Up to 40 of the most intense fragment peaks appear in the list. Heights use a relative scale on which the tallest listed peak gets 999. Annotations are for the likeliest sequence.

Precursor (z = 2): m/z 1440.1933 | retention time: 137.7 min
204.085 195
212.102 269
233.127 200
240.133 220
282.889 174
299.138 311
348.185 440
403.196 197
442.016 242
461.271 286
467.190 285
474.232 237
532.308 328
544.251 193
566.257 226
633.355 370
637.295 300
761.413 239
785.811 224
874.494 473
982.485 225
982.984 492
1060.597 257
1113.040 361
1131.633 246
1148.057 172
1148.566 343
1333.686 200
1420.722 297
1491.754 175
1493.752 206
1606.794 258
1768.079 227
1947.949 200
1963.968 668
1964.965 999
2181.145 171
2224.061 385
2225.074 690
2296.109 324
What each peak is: PN internal = 212.102, a2 = 299.138, y3 = 348.185, y4 = 461.271, b4-H2O = 467.190, y5 = 532.308, b5-H2O = 566.257, y6 = 633.355, b6-H2O = 637.295, y7 = 761.413, y8 = 874.494, y19^2+ = 982.984, y10 = 1060.597, y21^2+ = 1113.040, y11 = 1131.633, y22^2+ = 1148.566, y13 = 1333.686, y14 = 1420.722, y15 = 1491.754, y16 = 1606.794, y19-NH3 = 1947.949, y19 = 1964.965, y21 = 2225.074, y22 = 2296.109
Sequence: YYGTVAPYPNFN[Deamidated]ASSDASVLQTAINSK
Est. probability: 80%
Competing matches: YYGTVAPYPN[Deamidated]FNASSDASVLQTAINSK - 15%
The fragments leave the site open.
Source protein: Annexin (LOC115592787, A0A671XRZ8); Protein positions: 32-58; Precursor neutral mass: 2878.372 Da

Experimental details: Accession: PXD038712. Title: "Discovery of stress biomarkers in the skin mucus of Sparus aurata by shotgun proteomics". The sample comes from Sparus aurata. The sample: material: skin mucus; treatment: hypoxia. The sample was digested using trypsin. The instrument used was Q Exactive.